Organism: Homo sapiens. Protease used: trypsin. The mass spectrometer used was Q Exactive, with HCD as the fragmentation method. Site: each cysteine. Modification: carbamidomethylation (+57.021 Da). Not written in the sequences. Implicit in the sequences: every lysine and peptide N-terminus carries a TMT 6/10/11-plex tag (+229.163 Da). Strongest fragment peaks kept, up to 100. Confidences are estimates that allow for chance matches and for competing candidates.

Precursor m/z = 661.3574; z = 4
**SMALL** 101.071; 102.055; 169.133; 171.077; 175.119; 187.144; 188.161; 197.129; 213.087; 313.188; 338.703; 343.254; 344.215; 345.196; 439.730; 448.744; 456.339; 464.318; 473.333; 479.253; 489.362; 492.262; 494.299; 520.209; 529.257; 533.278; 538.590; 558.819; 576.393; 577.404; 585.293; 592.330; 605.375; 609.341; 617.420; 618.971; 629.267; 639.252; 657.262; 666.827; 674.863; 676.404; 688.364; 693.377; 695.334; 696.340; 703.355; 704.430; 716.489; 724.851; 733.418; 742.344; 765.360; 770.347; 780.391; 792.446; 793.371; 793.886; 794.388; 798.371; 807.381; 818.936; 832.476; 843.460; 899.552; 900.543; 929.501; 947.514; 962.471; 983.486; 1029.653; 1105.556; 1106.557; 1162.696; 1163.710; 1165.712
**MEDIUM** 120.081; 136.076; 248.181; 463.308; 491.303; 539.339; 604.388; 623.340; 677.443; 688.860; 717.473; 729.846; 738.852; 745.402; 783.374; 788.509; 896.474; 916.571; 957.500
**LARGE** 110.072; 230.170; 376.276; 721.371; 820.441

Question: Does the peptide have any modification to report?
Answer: Modifications to report: none.

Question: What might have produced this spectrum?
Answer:
1. NFTEVHPDYGSHIQALLDK (99%)

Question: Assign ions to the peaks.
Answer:
376.276,y1
491.303,y2
604.388,y3
717.473,y4
788.509,y5
916.571,y6
1029.653,y7
843.460,y13++
344.215,b1
592.330,b3
721.371,b4
820.441,b5
957.500,b6
479.253,b6++
585.293,b8++
666.827,b9++
695.334,b10++
738.852,b11++
807.381,b12++
538.590,b12+++
618.971,b14+++
703.355,b4-H2O
729.846,b11-H2O++
798.371,b12-H2O++
693.377,a4
792.446,a5
929.501,a6
213.087,int PD
313.188,int IQA
657.262,int PDYGSH
101.071,imm(Q)
102.055,imm(E)
110.072,imm(H)
120.081,imm(F)
136.076,imm(Y)
230.170,cleaved tag